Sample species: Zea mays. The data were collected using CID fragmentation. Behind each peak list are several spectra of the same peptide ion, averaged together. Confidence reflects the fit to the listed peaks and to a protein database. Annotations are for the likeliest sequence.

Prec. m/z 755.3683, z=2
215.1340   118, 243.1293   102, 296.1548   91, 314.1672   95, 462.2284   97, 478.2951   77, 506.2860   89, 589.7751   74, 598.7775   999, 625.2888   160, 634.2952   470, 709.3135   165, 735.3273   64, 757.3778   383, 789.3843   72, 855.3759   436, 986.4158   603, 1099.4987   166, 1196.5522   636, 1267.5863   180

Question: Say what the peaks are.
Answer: 462.2284 (y3 +WEK), 625.2888 (y4 +Y), 855.3759 (y6 +TE), 986.4158 (y7 +M), 1099.4987 (y8 +I), 1196.5522 (y9 +P), 598.7775 (y9 2+), 1267.5863 (y10 +A), 634.2952 (y10 2+), 243.1293 (b2 +EI), 314.1672 (b3 +A), 589.7751 (y9-H2O 2+), 296.1548 (b3-H2O), 506.2860 (b5-H2O), 215.1340 (a2), 735.3273 (internal PIMTEY)

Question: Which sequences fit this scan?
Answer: {"EIAPIMTEYWEK": "99%"}

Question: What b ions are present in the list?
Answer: b2 and b3.

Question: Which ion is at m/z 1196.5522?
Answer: mz=1196.5522; ion=y9; description=the last 9 residues (PIMTEYWEK), charge 1+

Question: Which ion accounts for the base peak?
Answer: Ion y9 2+ is the peak at m/z 598.7775: the last 9 residues (PIMTEYWEK), charge 2+.